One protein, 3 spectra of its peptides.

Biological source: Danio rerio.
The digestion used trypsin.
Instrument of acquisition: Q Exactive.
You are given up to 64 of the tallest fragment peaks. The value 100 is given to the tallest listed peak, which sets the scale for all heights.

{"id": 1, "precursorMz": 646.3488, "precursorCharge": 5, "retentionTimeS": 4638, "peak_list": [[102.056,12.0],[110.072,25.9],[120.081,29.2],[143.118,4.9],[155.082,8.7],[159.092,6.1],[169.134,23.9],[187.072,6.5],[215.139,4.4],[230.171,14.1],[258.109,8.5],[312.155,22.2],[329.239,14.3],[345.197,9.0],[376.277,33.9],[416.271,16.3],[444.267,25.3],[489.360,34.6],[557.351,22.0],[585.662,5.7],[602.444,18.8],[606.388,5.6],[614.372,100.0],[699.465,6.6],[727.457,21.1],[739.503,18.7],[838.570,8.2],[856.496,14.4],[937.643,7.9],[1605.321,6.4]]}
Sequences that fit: {"(tmt)-DVLGIEGPVDAAFVC(cam)EDHHVVHIIK(tmt)": "99%"}
Ion assignments:
* 102.056 = immonium E
* 110.072 = immonium H
* 120.081 = immonium F
* 155.082 = internal GP
* 187.072 = internal EG
* 230.171 = cleaved tag
* 258.109 = internal DAA
* 312.155 = internal PVD
* 345.197 = b1
* 376.277 = y1
* 416.271 = a2
* 444.267 = b2
* 489.360 = y2
* 557.351 = b3
* 602.444 = y3
* 606.388 = y8²⁺
* 614.372 = b4
* 699.465 = a5
* 727.457 = b5
* 739.503 = y4
* 838.570 = y5
* 856.496 = b6
* 937.643 = y6

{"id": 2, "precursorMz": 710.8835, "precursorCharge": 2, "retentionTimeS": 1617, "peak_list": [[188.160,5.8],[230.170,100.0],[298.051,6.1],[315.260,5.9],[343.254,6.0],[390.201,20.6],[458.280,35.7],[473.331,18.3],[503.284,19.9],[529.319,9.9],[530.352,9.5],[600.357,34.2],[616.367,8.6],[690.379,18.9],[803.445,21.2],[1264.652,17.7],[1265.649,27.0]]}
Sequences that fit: {"(tmt)-IDAAMC(cam)GPK(tmt)": "99%"}
Ion assignments:
* 230.170 = cleaved tag
* 315.260 = a1
* 343.254 = b1
* 458.280 = b2
* 473.331 = y2
* 529.319 = b3
* 530.352 = y3
* 600.357 = b4
* 690.379 = y4

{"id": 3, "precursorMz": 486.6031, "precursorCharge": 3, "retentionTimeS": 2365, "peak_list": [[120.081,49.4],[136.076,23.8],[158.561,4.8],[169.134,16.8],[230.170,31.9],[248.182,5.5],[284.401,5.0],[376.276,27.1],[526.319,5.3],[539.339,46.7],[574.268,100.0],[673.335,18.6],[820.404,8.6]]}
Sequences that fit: {"(tmt)-DNDVFVYK(tmt)": "99%"}
Ion assignments:
* 120.081 = immonium F
* 136.076 = immonium Y
* 230.170 = cleaved tag
* 376.276 = y1
* 539.339 = y2
* 574.268 = b3
* 673.335 = b4
* 820.404 = b5

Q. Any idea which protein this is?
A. Hemopexin (hpx, Q6PHG2).

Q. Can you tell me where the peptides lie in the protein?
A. DNDVFVYK (323-330), DVLGIEGPVDAAFVCEDHHVVHIIK (347-371), IDAAMCGPK (399-407).

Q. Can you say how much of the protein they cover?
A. Residue count: 42 covered of 447 total (9%).